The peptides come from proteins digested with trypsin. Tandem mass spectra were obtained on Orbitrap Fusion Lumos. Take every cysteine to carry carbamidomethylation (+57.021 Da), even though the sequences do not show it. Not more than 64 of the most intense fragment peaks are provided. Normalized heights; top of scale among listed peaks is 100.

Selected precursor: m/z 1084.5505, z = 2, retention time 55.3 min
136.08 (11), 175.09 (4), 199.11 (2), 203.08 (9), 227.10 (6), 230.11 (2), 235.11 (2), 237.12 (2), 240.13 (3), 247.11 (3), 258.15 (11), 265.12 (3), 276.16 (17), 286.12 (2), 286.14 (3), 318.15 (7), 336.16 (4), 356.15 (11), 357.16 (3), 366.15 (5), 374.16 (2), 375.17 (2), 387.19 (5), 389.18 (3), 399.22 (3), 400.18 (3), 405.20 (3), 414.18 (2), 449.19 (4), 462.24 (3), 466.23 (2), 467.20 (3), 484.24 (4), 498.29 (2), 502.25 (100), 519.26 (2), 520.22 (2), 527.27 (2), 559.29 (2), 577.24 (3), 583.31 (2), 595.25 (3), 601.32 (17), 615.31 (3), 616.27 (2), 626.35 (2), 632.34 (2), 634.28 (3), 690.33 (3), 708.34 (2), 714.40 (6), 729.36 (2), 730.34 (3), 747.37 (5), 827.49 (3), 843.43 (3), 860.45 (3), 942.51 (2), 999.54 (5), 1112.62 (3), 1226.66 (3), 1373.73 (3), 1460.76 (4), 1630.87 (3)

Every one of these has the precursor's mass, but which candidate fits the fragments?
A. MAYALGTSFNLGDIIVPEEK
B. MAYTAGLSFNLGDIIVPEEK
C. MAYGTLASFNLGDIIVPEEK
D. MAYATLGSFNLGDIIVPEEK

Option: B; peptide: MAYTAGLSFNLGDIIVPEEK. b and y ion matches: 15 for A, 18 for B, 15 for C and 16 for D.

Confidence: 99%
Ions assigned: 136.08 (imm(Y)) | 175.09 (a2) | 199.11 (internal PE-CO) | 203.08 (b2) | 227.10 (internal PE) | 230.11 (internal TAG) | 235.11 (internal AY) | 237.12 (internal YT-CO) | 247.11 (internal YT-H2O) | 258.15 (y2-H2O) | 265.12 (internal YT) | 276.16 (y2) | 286.14 (internal LGD) | 318.15 (internal AYT-H2O) | 336.16 (internal AYT) | 356.15 (internal PEE) | 366.15 (b3) | 387.19 (y3-H2O) | 399.22 (internal LGDI) | 400.18 (internal NLGD) | 405.20 (y3) | 449.19 (b4-H2O) | 462.24 (internal LSFN) | 467.20 (b4) | 484.24 (y4-H2O) | 502.25 (y4) | 520.22 (b5-H2O) | 577.24 (b6-H2O) | 583.31 (y5-H2O) | 595.25 (b6) | 601.32 (y5) | 690.33 (b7-H2O) | 708.34 (b7) | 714.40 (y6) | 827.49 (y7) | 942.51 (y8) | 999.54 (y9) | 1112.62 (y10) | 1226.66 (y11) | 1373.73 (y12) | 1460.76 (y13) | 1630.87 (y15)